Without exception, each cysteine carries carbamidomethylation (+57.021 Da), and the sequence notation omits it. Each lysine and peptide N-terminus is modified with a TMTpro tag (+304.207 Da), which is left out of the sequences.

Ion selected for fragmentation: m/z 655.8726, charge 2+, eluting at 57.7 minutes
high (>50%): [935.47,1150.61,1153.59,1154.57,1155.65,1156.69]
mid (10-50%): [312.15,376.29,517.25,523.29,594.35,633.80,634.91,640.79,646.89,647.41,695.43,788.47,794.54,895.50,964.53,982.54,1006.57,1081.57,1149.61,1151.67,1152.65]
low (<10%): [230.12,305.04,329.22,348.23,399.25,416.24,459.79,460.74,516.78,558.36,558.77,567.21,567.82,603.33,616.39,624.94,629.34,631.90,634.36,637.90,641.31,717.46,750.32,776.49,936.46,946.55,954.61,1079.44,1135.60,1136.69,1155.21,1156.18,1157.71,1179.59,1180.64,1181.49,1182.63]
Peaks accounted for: {"329.22": "y(3) +PGR", "416.24": "y(4) +S", "517.25": "y(5) +T", "616.39": "y(6) +V", "717.46": "y(7) +T", "788.47": "y(8) +A", "935.47": "y(9) +F", "376.29": "b(1) +A", "523.29": "b(2) +F", "594.35": "b(3) +A", "695.43": "b(4) +T", "794.54": "b(5) +V", "895.50": "b(6) +T", "982.54": "b(7) +S", "1136.69": "b(9) +PG", "312.15": "y(3)-NH3", "399.25": "y(4)-NH3", "776.49": "b(5)-H2O", "964.53": "b(7)-H2O", "348.23": "a(1)", "954.61": "a(7)", "646.89": "p-H2O^2", "936.46": "y(9)+i"}
ID: AFATVTSPGR
Assignment confidence: 99%
PTMs: only the fixed ones
Chemical formula: C52[13C]7H96N14[15N]2O17
Calculated mass: 1309.7315 Da
Mass error: -0.6 ppm
Matched intensity: 36%
Cleavages seen: 8 of 9
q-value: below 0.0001
Species: Streptomyces formicae
Neutral mass: 1309.731 Da

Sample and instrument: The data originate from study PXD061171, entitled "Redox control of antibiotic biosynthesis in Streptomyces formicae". The sample derives from Streptomyces formicae. Experimental condition: material: whole-cell biomass; medium: SFM agar; time: 5 days growth. The protease here was trypsin. The instrument in this experiment was Orbitrap Eclipse; ions were fragmented by CID. Fragment masses are of low resolution, good to about 0.5 m/z.